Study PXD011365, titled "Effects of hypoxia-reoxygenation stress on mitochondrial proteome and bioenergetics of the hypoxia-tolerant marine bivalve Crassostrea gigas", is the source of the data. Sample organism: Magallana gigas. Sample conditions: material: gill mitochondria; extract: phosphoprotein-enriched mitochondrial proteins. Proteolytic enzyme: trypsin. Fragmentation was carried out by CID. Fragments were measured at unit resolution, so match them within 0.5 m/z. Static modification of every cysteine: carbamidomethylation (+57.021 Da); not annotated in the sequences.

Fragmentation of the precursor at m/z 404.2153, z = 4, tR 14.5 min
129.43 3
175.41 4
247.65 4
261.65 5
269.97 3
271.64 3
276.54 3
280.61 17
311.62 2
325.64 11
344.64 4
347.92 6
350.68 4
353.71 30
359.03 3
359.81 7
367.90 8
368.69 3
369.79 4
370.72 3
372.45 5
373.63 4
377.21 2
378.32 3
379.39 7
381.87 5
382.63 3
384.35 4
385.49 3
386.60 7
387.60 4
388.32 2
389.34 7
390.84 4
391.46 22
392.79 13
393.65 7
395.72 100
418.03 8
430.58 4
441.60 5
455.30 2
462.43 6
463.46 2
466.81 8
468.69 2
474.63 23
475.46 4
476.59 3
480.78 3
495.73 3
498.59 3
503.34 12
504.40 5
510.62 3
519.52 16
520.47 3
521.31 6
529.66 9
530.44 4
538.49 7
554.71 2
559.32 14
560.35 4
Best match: ESGKHQIFKPATDR
Reliability: very high
Calculated monoisotopic mass: 1612.8322 Da
Precursor error: -0.0 ppm
Matched intensity: 27%
Bond coverage: 6 of 13
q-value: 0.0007
Organism: Magallana gigas
Measured neutral mass: 1612.832 Da
Stretches of unproven order: E1-S2, G3-Q6, F8-K9, T12-R14
Peak labels: 280.61 y5^2+; 391.46 y3; 418.03 y7^2+; 462.43 y4; 463.46 y4 isotope; 466.81 y12^3+; 474.63 y8^2+; 519.52 b9-H2O^2+; 529.66 y9-H2O^2+; 559.32 y5; 560.35 y5 isotope